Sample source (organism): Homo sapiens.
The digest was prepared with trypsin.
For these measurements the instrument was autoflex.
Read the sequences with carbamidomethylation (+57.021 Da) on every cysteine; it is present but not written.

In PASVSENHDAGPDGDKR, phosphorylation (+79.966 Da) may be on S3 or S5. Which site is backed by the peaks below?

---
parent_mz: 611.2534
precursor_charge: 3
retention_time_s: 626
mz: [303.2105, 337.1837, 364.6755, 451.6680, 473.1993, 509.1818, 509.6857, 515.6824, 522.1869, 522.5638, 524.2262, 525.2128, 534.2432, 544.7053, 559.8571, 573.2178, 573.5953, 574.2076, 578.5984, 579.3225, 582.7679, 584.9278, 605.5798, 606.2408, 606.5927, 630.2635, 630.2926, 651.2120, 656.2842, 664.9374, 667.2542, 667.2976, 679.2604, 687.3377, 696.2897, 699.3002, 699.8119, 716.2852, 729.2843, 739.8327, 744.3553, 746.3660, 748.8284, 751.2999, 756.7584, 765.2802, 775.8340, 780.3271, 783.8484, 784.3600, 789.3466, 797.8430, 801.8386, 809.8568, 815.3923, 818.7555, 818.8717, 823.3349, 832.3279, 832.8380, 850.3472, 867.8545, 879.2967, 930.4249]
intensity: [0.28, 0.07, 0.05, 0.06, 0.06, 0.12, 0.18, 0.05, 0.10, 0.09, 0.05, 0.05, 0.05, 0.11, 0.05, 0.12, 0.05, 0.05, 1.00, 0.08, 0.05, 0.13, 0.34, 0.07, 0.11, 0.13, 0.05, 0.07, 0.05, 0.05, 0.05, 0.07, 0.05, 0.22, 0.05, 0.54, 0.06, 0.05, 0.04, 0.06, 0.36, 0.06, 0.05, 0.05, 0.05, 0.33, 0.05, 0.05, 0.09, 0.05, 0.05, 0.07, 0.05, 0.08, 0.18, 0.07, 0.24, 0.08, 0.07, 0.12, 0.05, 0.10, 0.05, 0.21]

The modification must be on S3, not on S5, to fit y13++ at 699.3002 and y14++ at 748.8284. It is on S3, making the peptide PAS[Phospho]VSENHDAGPDGDKR.

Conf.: 0.95
Labelled peaks: 303.2105: y2, 337.1837: b4-H3PO4, 451.6680: b8++, 509.1818: b9++, 522.1869: b5, 524.2262: b11-H3PO4++, 534.2432: y10++, 544.7053: b10++, 573.2178: b11++, 578.5984: p-H3PO4+++, 605.5798: p-NH3+++, 630.2635: b13-H3PO4++, 667.2976: b7-H3PO4, 679.2604: b13++, 687.3377: y6, 699.3002: y13++, 716.2852: b15-H3PO4++, 739.8327: y14-H2O++, 744.3553: y7, 748.8284: y14++, 756.7584: b15-NH3++, 765.2802: b7, 780.3271: b16-H3PO4++, 815.3923: y8, 818.8717: y16-H3PO4++, 823.3349: y15-H2O++, 832.3279: y15++, 867.8545: y16++, 930.4249: y9